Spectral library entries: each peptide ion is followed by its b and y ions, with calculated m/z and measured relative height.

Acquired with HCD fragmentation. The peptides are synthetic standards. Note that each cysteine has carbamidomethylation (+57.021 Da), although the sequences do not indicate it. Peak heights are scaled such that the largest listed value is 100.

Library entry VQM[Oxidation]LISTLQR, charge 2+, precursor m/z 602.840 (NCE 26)
<175.119, 7> = y1
<228.134, 71> = b2
<303.178, 8> = y2
<375.170, 34> = b3
<415.758, 1> = y7++
<416.262, 8> = y3
<488.254, 26> = b4
<489.276, 15> = y8++
<517.309, 16> = y4
<553.305, 22> = y9++
<601.338, 17> = b5
<604.341, 100> = y5
<688.370, 2> = b6
<717.425, 57> = y6
<789.417, 1> = b7
<830.509, 52> = y7
<902.502, 1> = b8
<977.545, 90> = y8
<1030.560, 1> = b9
<1105.603, 1> = y9

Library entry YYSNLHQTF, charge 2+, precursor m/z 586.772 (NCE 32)
<166.086, 100> = y1
<267.134, 28> = y2
<327.134, 38> = b2
<395.193, 12> = y3
<504.233, 9> = b8++
<532.251, 57> = y4
<641.293, 7> = b5
<645.336, 22> = y5
<759.378, 13> = y6
<846.410, 98> = y7
<906.410, 14> = b7
<1009.474, 39> = y8

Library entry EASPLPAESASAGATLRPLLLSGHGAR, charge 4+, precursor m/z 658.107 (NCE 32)
<175.119, 3> = y1
<201.087, 16> = b2
<220.622, 3> = y4++
<249.133, 2> = y5++
<288.119, 9> = b3
<292.649, 4> = y6++
<303.178, 3> = y3
<349.191, 2> = y7++
<385.172, 12> = b4
<405.733, 1> = y8++
<440.236, 2> = y4
<464.281, 1> = y13+++
<487.960, 1> = y14+++
<497.258, 5> = y5
<498.256, 9> = b5
<506.967, 3> = y15+++
<510.801, 2> = y10++
<530.646, 2> = y16+++
<559.657, 5> = y17+++
<583.336, 2> = y18+++
<584.290, 12> = y6
<588.852, 4> = y11++
<595.309, 3> = b6
<612.346, 3> = y19+++
<645.394, 6> = y12++
<655.361, 3> = y20+++
<666.346, 2> = b7
<679.040, 2> = y21+++
<695.917, 14> = y13++
<697.374, 4> = y7
<711.391, 100> = y22+++
<731.436, 13> = y14++
<749.085, 8> = y23+++
<759.947, 68> = y15++
<781.436, 1> = y24+++
<795.465, 36> = y16++
<810.447, 3> = y25+++
<810.458, 3> = y8
<838.981, 62> = y17++
<874.500, 25> = y18++
<882.420, 1> = b9
<918.016, 47> = y19++
<982.537, 42> = y20++
<1018.056, 30> = y21++
<1020.595, 5> = y10
<1066.582, 24> = y22++
<1067.081, 28> = b22++
<1123.124, 1> = y23++

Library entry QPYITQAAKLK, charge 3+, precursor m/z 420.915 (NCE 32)
<147.113, 27> = y1
<226.119, 3> = b2
<230.168, 3> = y4++
<260.197, 34> = y2
<265.687, 6> = y5++
<329.716, 5> = y6++
<380.240, 29> = y7++
<388.292, 24> = y3
<389.182, 3> = b3
<436.782, 9> = y8++
<459.329, 45> = y4
<502.266, 2> = b4
<518.313, 6> = y9++
<530.366, 100> = y5
<557.816, 1> = b10++
<566.840, 1> = y10++
<658.425, 24> = y6
<759.472, 51> = y7
<872.556, 5> = y8

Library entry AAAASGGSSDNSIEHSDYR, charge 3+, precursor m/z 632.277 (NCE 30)
<143.081, 60> = b2
<175.119, 12> = y1
<214.119, 74> = b3
<285.156, 14> = b4
<338.182, 92> = y2
<372.188, 5> = b5
<453.209, 4> = y3
<540.241, 15> = y4
<560.755, 8> = y9++
<618.268, 9> = y10++
<661.784, 13> = y11++
<677.300, 22> = y5
<705.300, 16> = y12++
<733.811, 23> = y13++
<762.321, 58> = y14++
<805.838, 95> = y15++
<806.343, 100> = y6
<841.356, 39> = y16++
<876.875, 13> = y17++
<919.427, 10> = y7
<1006.459, 13> = y8
<1120.502, 9> = y9

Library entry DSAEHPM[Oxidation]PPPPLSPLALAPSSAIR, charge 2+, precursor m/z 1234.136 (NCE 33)
<175.119, 7> = y1
<274.103, 1> = b3
<288.203, 1> = y2
<359.240, 1> = y3
<403.146, 3> = b4
<446.272, 1> = y4
<540.205, 62> = b5
<630.357, 13> = y6
<637.258, 13> = b6
<696.914, 1> = y14++
<701.394, 8> = y7
<745.440, 32> = y15++
<784.293, 39> = b7
<791.882, 1> = b15++
<793.967, 23> = y16++
<814.478, 3> = y8
<842.493, 100> = y17++
<881.346, 5> = b8
<885.515, 3> = y9
<916.011, 1> = y18++
<964.537, 5> = y19++
<978.399, 1> = b9
<1033.067, 5> = y20++
<1095.652, 13> = y11
<1097.588, 1> = y21++
<1176.623, 4> = y23++
<1182.684, 5> = y12
<1295.768, 1> = y13
<1392.821, 4> = y14
<1489.874, 5> = y15
<1586.927, 4> = y16
<1683.979, 3> = y17

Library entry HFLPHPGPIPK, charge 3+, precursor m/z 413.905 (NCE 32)
<147.113, 23> = y1
<244.166, 100> = y2
<285.135, 46> = b2
<304.692, 33> = y6++
<316.669, 36> = b5++
<357.250, 2> = y3
<373.221, 3> = y7++
<393.706, 72> = b7++
<398.219, 56> = b3
<421.748, 4> = y8++
<442.232, 8> = b8++
<454.302, 9> = y4
<495.271, 21> = b4
<498.774, 32> = b9++
<511.324, 24> = y5
<608.377, 53> = y6
<632.330, 54> = b5
<745.436, 1> = y7
<786.405, 5> = b7
<842.488, 5> = y8
<1102.641, 1> = y10

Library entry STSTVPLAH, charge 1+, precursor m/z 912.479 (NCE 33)
<156.077, 34> = y1
<189.087, 5> = b2
<227.114, 29> = y2
<340.198, 5> = y3
<377.167, 5> = b4
<437.251, 100> = y4
<476.235, 5> = b5

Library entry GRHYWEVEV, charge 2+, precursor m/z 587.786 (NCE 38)
<118.086, 21> = y1
<214.130, 16> = b2
<247.129, 7> = y2
<257.630, 6> = b4++
<350.669, 35> = b5++
<351.189, 22> = b3
<415.191, 53> = b6++
<464.725, 7> = b7++
<514.252, 63> = b4
<700.331, 49> = b5
<829.374, 100> = b6
<928.442, 12> = b7

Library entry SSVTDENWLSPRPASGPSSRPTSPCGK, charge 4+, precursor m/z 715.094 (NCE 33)
<147.113, 20> = y1
<175.071, 56> = b2
<204.134, 34> = y2
<274.140, 14> = b3
<364.165, 6> = y3
<375.187, 16> = b4
<461.218, 14> = y4
<490.214, 5> = b5
<547.942, 2> = y16+++
<548.250, 5> = y5
<580.293, 28> = y17+++
<587.288, 5> = y11++
<609.304, 74> = y18+++
<615.798, 4> = y12++
<619.257, 3> = b6
<646.999, 38> = y19+++
<659.314, 6> = y13++
<694.833, 2> = y14++
<709.025, 32> = y20+++
<743.359, 11> = y15++
<746.350, 14> = y7
<747.039, 34> = y21+++
<790.054, 36> = y22+++
<814.389, 3> = b15++
<821.410, 4> = y16++
<828.396, 56> = y23+++
<832.070, 3> = b24+++
<862.078, 100> = y24+++
<869.936, 37> = y17++
<895.101, 6> = y25+++
<913.452, 69> = y18++
<969.994, 51> = y19++
<989.483, 3> = y9
<1056.509, 3> = b20++
<1063.034, 22> = y20++
<1120.055, 14> = y21++
<1173.568, 3> = y11
<1184.577, 5> = y22++
<1242.090, 4> = y23++
<1485.711, 3> = y15

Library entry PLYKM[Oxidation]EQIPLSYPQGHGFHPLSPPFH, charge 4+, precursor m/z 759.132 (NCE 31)
<156.077, 63> = y1
<211.144, 53> = b2
<303.145, 9> = y2
<360.187, 18> = y9+++
<400.198, 12> = y3
<453.723, 17> = b7++
<497.251, 100> = y4
<510.265, 13> = b8++
<518.925, 16> = y14+++
<558.792, 10> = b9++
<568.288, 6> = y10++
<584.283, 22> = y5
<665.328, 16> = y12++
<672.336, 19> = y18+++
<697.367, 9> = y6
<729.357, 8> = y13++
<777.884, 72> = y14++
<778.380, 76> = b6
<794.420, 41> = y7
<859.415, 13> = y15++
<881.448, 7> = b15++
<902.931, 22> = y16++
<906.439, 28> = b7
<931.478, 11> = y8
<959.473, 12> = y17++
<1008.000, 32> = y18++
<1019.523, 40> = b8
<1135.568, 11> = y10

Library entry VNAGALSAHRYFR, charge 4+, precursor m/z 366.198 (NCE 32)
<175.119, 22> = y1
<214.119, 9> = b2
<312.831, 1> = y7+++
<321.180, 1> = y4++
<322.187, 2> = y2
<350.526, 2> = y8+++
<389.709, 14> = y5++
<413.214, 3> = b5
<425.228, 18> = y6++
<468.744, 100> = y7++
<485.251, 10> = y3
<525.286, 55> = y8++
<560.804, 27> = y9++
<589.315, 67> = y10++
<624.833, 11> = y11++